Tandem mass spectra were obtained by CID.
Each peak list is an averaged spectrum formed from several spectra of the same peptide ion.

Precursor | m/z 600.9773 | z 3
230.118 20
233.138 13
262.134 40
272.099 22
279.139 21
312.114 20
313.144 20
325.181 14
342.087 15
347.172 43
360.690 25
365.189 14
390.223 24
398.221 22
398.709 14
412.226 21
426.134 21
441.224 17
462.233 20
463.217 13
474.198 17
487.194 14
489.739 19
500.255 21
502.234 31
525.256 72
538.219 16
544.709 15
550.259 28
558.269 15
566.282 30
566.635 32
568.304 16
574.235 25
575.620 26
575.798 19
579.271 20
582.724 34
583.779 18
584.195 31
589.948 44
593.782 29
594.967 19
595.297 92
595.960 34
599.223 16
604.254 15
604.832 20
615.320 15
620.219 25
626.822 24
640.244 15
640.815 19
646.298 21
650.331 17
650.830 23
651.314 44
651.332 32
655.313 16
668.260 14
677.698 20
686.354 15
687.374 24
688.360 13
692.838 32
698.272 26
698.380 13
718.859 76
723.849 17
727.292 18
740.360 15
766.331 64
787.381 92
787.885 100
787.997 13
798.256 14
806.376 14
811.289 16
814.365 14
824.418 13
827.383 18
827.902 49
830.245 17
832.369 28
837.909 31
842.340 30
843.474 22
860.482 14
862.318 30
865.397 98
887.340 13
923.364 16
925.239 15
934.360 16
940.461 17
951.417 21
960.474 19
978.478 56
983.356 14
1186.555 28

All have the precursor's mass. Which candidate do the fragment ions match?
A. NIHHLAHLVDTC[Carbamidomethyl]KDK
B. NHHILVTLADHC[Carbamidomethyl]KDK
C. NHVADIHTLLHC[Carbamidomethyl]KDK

It's A: NIHHLAHLVDTC[Carbamidomethyl]KDK. Compare the matched b and y ions: 21 for A, 9 for B and 6 for C.

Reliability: very strong, 99%
Assignments:
y2: 262.13
b3-H2O: 347.17
b3: 365.19
y3: 390.22
b7++: 412.23
y8++: 489.74
b4: 502.23
y13+++: 525.26
y4: 550.26
y9++: 558.27
b10++: 575.80
y10++: 593.78
p-H2O+++: 594.97
p-NH3+++: 595.30
b5: 615.32
y11++: 650.33
y11++ iso1: 650.83
y5: 651.31
y11++ iso2: 651.33
b6: 686.35
y12++: 718.86
y6: 766.33
y13++: 787.38
y13++ iso1: 787.89
b7-NH3: 806.38
b14++: 827.90
y7: 865.40
y8-H2O: 960.47
y8: 978.48
y10: 1186.56